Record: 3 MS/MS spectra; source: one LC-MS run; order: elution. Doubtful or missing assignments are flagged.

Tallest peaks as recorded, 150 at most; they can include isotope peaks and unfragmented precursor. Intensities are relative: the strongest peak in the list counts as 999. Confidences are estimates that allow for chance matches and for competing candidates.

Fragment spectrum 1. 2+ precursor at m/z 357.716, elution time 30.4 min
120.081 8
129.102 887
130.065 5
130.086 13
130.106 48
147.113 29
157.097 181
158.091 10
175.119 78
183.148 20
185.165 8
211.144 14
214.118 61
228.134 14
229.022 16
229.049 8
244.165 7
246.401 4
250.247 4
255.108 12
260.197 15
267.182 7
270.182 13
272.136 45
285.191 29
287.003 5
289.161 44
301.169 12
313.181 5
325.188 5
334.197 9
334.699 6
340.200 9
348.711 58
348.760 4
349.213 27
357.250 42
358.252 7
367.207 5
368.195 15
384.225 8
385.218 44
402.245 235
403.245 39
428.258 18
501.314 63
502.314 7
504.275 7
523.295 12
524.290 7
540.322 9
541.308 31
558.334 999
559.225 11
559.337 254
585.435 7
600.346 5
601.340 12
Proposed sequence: GVGVLNR
Posterior probability: 0.99
Could also be: none
Marked peaks: 129.102 is a2, 130.106 is a2 iso1, 157.097 is b2, 158.091 is y1-NH3, 175.119 is y1, 214.118 is b3, 228.134 is int LN, 270.182 is int GVL, 272.136 is y2-NH3, 289.161 is y2, 348.711 is precursor-H2O^2+, 349.213 is precursor-H2O^2+ iso1, 384.225 is int GVLN, 385.218 is y3-NH3, 402.245 is y3, 403.245 is y3 iso1, 501.314 is y4, 502.314 is y4 iso1, 541.308 is y5-NH3, 558.334 is y5, 559.337 is y5 iso1

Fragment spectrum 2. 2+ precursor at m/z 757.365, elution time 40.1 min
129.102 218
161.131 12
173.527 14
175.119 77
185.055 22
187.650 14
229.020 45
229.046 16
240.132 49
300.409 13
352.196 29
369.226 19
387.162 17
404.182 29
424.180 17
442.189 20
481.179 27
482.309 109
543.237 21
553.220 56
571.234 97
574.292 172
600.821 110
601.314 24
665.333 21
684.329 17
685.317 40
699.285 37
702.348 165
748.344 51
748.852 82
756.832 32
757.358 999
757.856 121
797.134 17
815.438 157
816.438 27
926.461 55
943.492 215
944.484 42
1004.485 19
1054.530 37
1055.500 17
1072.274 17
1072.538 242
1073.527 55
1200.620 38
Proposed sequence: SN(-17.03)EKEQLQGLNDR
Posterior probability: 0.75
Could also be: none
Marked peaks: 175.119 is y1, 185.055 is b2, 387.162 is y3-NH3, 404.182 is y3, 424.180 is b4-H2O, 442.189 is b4, 543.237 is a5, 553.220 is b5-H2O, 571.234 is b5, 574.292 is y5, 600.821 is y10^2+, 665.333 is y11^2+, 684.329 is y6-H2O, 685.317 is y6-NH3, 699.285 is b6, 702.348 is y6, 748.344 is precursor-H2O^2+, 748.852 is precursor-NH3^2+, 757.358 is precursor^2+, 757.856 is precursor^2+ iso1, 815.438 is y7, 816.438 is y7 iso1, 926.461 is y8-NH3, 943.492 is y8, 1054.530 is y9-H2O, 1055.500 is y9-NH3, 1072.538 is y9, 1200.620 is y10

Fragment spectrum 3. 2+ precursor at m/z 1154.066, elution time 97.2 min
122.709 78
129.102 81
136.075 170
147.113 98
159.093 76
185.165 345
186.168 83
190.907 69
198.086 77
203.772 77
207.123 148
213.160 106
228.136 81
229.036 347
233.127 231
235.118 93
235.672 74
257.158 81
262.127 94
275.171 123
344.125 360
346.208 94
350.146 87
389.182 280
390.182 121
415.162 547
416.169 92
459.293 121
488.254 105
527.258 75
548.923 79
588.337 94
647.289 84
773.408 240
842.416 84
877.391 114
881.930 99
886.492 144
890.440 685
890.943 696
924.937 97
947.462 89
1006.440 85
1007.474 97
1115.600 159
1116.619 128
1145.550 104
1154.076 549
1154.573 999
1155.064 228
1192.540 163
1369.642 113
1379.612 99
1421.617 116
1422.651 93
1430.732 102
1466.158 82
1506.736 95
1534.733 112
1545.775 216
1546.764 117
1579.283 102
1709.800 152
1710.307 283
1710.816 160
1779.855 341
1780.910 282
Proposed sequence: C(+39.99)SLALPHDESVTQLGQELAQK
Posterior probability: 0.70
Could also be: none
Marked peaks: 129.102 is y1-H2O, 147.113 is y1, 207.123 is int PH-CO, 235.118 is int PH, 257.158 is y2-H2O, 275.171 is y2, 344.125 is b3, 346.208 is y3, 350.146 is int PHD, 415.162 is b4, 416.169 is b4 iso1, 459.293 is y4, 588.337 is y5, 647.289 is b12^2+, 773.408 is y7, 877.391 is b8, 881.930 is y16-NH3^2+, 886.492 is y8, 890.440 is y16^2+, 890.943 is y16^2+ iso1, 924.937 is b17^2+, 1006.440 is b9, 1115.600 is y10, 1145.550 is precursor-NH3^2+, 1192.540 is b11, 1421.617 is b13, 1430.732 is y13, 1534.733 is b14, 1545.775 is y14, 1779.855 is y16

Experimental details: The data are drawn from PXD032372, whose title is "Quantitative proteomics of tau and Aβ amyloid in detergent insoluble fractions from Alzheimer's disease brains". organism=Homo sapiens. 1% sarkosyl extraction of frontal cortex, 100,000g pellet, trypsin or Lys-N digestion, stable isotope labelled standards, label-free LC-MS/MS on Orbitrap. The sample: material: frontal cortex; clinical group: Alzheimer's disease. The protease used was trypsin. Instrument and fragmentation method: Orbitrap Eclipse, HCD.